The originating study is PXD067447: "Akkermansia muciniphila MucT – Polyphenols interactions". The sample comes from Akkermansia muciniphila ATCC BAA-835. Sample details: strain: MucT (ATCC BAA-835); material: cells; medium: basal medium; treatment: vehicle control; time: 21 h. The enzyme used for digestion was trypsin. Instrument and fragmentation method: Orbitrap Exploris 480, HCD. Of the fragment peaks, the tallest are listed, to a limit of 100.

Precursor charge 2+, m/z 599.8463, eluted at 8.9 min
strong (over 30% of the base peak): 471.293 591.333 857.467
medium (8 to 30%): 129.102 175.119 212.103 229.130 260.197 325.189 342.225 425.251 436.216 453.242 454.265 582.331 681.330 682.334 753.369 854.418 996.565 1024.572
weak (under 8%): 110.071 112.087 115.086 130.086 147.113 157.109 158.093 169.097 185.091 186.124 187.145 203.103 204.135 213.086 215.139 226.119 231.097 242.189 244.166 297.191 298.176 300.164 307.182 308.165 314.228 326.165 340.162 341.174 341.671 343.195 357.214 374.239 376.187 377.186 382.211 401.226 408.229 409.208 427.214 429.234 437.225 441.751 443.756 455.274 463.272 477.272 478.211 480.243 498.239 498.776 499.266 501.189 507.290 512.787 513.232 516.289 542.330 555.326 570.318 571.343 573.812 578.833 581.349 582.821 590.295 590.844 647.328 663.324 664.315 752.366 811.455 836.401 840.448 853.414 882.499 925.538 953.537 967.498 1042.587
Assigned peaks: 175.12 [y1] | 516.29 [y6] | 647.33 [y7] | 857.47 [y9] | 429.23 [y9^2] | 507.29 [y10^2] | 186.12 [b2] | 342.23 [b3] | 811.46 [b8] | 882.50 [b9] | 441.75 [b9^2] | 953.54 [b10] | 477.27 [b10^2] | 1024.57 [b11] | 512.79 [b11^2] | 157.11 [y1-H2O] | 158.09 [y1-NH3] | 229.13 [y2-NH3] | 300.16 [y3-NH3] | 499.27 [y6-NH3] | 840.45 [y9-NH3] | 498.78 [y10-NH3^2] | 169.10 [b2-NH3] | 314.23 [a3] | 925.54 [a10] | 590.84 [parent-H2O^2] | 591.33 [parent-NH3^2] | 112.09 [imm(R-NH3)]
Peptide matches:
* GKRPLMGAAAAR [confident]
Chemical formula: C50H91N19O13S | Precursor mass error: +1.3 ppm | Cleavages seen: 8 of 11 | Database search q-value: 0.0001 | Neutral mass: 1197.678 Da | Stretches of unproven order: G1-K2, P4-L5, G7-A8